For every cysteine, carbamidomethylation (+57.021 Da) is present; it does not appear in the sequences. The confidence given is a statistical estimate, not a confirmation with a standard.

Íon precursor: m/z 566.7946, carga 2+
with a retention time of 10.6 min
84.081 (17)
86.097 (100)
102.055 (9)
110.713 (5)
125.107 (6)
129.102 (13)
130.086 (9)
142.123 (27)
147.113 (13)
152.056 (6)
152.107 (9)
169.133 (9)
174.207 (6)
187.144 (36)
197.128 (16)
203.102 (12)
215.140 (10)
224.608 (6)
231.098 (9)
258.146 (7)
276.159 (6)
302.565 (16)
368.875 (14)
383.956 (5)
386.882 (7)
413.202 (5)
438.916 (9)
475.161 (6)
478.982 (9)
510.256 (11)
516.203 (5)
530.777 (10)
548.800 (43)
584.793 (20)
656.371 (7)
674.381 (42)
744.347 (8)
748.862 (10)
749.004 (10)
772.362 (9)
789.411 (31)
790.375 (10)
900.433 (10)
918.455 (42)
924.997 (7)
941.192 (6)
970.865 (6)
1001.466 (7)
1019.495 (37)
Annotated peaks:
* 147.113 = y1 +K
* 276.159 = y2 +E
* 674.381 = y5 +ERI
* 789.411 = y6 +D
* 918.455 = y7 +E
* 1019.495 = y8 +T
* 510.256 = y8^2+
* 215.140 = b2 +LT
* 744.347 = b6
* 129.102 = y1-H2O
* 130.086 = y1-NH3
* 258.146 = y2-H2O
* 656.371 = y5-H2O
* 900.433 = y7-H2O
* 197.128 = b2-H2O
* 187.144 = a2
* 203.102 = internal TE-CO
* 231.098 = internal TE
* 84.081 = K-NH3 immonium
* 86.097 = L/I immonium
* 102.055 = E immonium
Best match: LTEDERIEK
Match confidence: near certain
Theoretical neutral mass: 1131.5772 Da
Precursor mass error: -2.2 ppm
Bond coverage: 7 of 8
Protein's organism: Saccharomyces cerevisiae
Residues whose order the peaks leave open: E5-R6

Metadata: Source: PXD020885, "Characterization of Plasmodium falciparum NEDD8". Species: Saccharomyces cerevisiae. Sample details: strain: BY4741; material: anti-HA immunoprecipitate of cell lysate; genotype: rub1 deletion expressing HA-tagged yeast Rub1; treatment: anti-HA immunoprecipitation; medium: YPD; extract: in-gel tryptic digest. Cleavage enzyme: trypsin. Acquisition: HCD on Q Exactive HF.